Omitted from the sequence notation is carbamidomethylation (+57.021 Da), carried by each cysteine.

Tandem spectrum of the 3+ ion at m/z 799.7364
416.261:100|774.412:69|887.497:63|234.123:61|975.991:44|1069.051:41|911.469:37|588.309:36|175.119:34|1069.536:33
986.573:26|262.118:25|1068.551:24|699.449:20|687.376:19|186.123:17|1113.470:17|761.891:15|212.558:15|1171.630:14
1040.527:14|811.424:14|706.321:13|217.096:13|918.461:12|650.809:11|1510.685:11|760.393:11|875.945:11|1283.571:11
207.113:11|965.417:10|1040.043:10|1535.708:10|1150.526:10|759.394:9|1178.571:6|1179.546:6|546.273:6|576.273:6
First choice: NFGKEAEVSEIGQVLSVGDGIAR + a sodium ion in place of a proton (+21.982 Da) (site open) (0.90)
Source protein: ATP synthase subunit alpha (atpA, N0BI75); Position in protein: 18-40; Measured neutral mass: 2396.187 Da
Explained peaks:
* 175.119 = y1
* 186.123 = int(GK)
* 234.123 = a2
* 262.118 = b2
* 416.261 = y4
* 576.273 = b5
* 588.309 = y6
* 687.376 = y7
* 706.321 = b13^2+
* 761.891 = y15^2+
* 774.412 = y8
* 811.424 = y16^2+
* 875.945 = y17^2+
* 887.497 = y9
* 911.469 = y18^2+
* 975.991 = y19^2+
* 986.573 = y10
* 1040.043 = y20^2+
* 1068.551 = y21^2+
* 1069.051 = y21^2+ M+1
* 1113.470 = b10
* 1171.630 = y12
* 1283.571 = b12
* 1510.685 = b14

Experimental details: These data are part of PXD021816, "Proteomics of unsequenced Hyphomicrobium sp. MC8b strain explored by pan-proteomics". Sampled organism(s): Hyphomicrobium sp. MC8b. The digesting enzyme was trypsin. The experiment used Q Exactive HF as its mass spectrometer.